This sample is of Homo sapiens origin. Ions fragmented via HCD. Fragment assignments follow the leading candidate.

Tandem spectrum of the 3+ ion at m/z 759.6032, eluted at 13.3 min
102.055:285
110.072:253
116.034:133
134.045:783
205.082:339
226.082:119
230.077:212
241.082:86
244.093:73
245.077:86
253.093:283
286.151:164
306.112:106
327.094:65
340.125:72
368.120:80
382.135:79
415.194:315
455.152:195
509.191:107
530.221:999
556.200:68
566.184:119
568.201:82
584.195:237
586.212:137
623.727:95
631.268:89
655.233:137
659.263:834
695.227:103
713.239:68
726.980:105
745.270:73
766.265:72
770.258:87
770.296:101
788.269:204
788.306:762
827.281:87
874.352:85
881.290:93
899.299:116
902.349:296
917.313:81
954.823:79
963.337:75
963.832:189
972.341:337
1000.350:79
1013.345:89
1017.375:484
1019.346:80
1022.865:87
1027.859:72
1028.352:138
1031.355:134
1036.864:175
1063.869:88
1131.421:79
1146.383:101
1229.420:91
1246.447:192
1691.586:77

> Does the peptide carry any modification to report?
No reportable modification.

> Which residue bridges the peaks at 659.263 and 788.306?
The spacing comes out at 129.043. That corresponds to glutamate (E), residue mass 129.043.

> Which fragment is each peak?
134.045	y1 +D
205.082	y2 +A
586.212	y5 +HDE
788.269	y7 +SD
917.313	y8 +E
1031.355	y9 +N
1146.383	y10 +D
286.151	b2 +RE
415.194	b3 +E
530.221	b4 +D
659.263	b5 +E
788.306	b6 +E
902.349	b7 +N
1017.375	b8 +D
509.191	b8^2
1131.421	b9 +N
1246.447	b10 +D
623.727	b10^2
745.270	b12^2 +NE
1691.586	b14 +SD
972.341	b16^2 +HD
1036.864	b17^2 +E
116.034	y1-H2O
568.201	y5-H2O
770.258	y7-H2O
899.299	y8-H2O
1013.345	y9-H2O
770.296	b6-H2O
1000.350	b8-NH3
1229.420	b10-NH3
963.337	b16-H2O^2
963.832	b16-NH3^2
1027.859	b17-H2O^2
1028.352	b17-NH3^2
1063.869	b18-NH3^2
631.268	a5
874.352	a7
226.082	int(EN-H2O)
230.077	int(ND)
244.093	int(EN)
245.077	int(ED)
253.093	int(DH)
340.125	int(SDH)
368.120	int(DHD)
382.135	int(HDE)
455.152	int(SDHD)
102.055	imm. E
110.072	imm. H

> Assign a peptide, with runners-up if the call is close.
REEDEENDNDNESDHDEAD [confident]